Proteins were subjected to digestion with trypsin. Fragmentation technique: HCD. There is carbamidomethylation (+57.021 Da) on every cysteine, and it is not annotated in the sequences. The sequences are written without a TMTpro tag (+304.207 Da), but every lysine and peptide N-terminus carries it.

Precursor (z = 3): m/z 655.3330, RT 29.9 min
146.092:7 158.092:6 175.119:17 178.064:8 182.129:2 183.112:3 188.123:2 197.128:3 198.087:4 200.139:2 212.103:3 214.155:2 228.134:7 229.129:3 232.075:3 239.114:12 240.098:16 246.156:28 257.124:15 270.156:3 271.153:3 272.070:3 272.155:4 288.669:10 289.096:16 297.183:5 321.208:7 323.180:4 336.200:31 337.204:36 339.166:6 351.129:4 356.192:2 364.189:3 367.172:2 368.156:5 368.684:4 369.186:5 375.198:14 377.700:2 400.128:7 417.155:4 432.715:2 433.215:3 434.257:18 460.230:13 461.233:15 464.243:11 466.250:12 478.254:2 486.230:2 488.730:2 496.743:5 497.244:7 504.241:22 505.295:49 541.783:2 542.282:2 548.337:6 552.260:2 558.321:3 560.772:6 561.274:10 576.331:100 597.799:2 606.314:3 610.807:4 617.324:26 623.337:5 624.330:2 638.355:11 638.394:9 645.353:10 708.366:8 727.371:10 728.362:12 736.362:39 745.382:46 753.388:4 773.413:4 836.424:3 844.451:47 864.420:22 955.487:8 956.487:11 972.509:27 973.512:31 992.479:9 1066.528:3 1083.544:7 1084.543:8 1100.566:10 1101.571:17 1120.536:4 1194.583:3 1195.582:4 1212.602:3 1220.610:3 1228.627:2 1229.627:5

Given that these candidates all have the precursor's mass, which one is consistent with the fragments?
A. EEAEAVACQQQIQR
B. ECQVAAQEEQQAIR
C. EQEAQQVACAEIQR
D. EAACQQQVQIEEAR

Answer: D
b and y ions matched to peaks: 2 for A, 3 for B, 2 for C and 17 for D.

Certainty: confident
Annotated peaks:
m/z 175.119: y(1)
m/z 246.156: y(2)
m/z 375.198: y(3)
m/z 504.241: y(4)
m/z 617.324: y(5)
m/z 745.382: y(6)
m/z 844.451: y(7)
m/z 972.509: y(8)
m/z 1100.566: y(9)
m/z 1228.627: y(10)
m/z 434.257: b(1)
m/z 505.295: b(2)
m/z 576.331: b(3)
m/z 736.362: b(4)
m/z 864.420: b(5)
m/z 992.479: b(6)
m/z 1120.536: b(7)
m/z 158.092: y(1)-17
m/z 229.129: y(2)-17
m/z 486.230: y(4)-18
m/z 727.371: y(6)-18
m/z 728.362: y(6)-17
m/z 364.189: y(6)-18^2
m/z 955.487: y(8)-17
m/z 1083.544: y(9)-17
m/z 541.783: y(9)-18^2
m/z 558.321: b(3)-18
m/z 548.337: a(3)
m/z 708.366: a(4)
m/z 836.424: a(5)
m/z 200.139: QV-28 internal
m/z 228.134: QV internal
m/z 232.075: AC internal
m/z 257.124: QQ internal
m/z 289.096: CQ internal
m/z 356.192: QQV internal
m/z 417.155: CQQ internal
m/z 542.282: y(9)-18^2 M+1
m/z 973.512: y(8) M+1
m/z 1084.543: y(9)-17 M+1